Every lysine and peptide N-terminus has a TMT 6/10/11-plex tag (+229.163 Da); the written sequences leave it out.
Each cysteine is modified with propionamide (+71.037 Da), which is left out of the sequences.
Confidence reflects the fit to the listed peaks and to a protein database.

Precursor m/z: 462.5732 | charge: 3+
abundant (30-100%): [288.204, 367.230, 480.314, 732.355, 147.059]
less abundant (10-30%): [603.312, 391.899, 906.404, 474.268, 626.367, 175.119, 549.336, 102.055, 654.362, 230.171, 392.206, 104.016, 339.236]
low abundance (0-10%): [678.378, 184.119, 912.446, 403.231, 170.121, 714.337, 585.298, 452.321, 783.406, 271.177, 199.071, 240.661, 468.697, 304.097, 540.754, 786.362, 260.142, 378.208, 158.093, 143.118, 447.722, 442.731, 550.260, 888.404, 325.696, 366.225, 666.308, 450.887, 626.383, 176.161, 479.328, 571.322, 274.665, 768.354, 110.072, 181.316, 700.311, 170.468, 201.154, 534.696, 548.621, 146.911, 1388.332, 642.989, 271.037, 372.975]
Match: HLCEEADIR
Chance of being right: 99%
Calculated mass: 1384.6972 Da | Share of listed intensity explained: 75% | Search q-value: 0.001 | Source protein: Neurofibromin (Nf1, Q04690) | Taxon: Mus musculus | Precursor neutral mass: 1384.698 Da | Residues whose order the peaks leave open: none
Fragment annotation: y1 = 175.119; y2 = 288.204; y3 = 403.231; y4 = 474.268; y5 = 603.312; y6 = 732.355; y7 = 906.404; b1 = 367.230; b1++ = 184.119; b2 = 480.314; b2++ = 240.661; b3 = 654.362; b4 = 783.406; b4++ = 392.206; b5 = 912.446; y1-NH3 = 158.093; y2-NH3 = 271.177; y5-H2O = 585.298; y6-H2O = 714.337; b5-H2O++ = 447.722; b7-H2O++ = 540.754; a1 = 339.236; a2 = 452.321; a3 = 626.367; internal CE = 304.097; imm. E = 102.055; imm. H = 110.072; tag ion = 230.171

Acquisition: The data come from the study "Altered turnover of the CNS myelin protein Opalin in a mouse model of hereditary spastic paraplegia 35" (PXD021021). Species: Mus musculus. Enzyme: trypsin. Measurements were performed with LTQ Orbitrap Velos as the instrument. Multiply charged fragments may be listed at their singly charged m/z, since the data were charge-deconvoluted.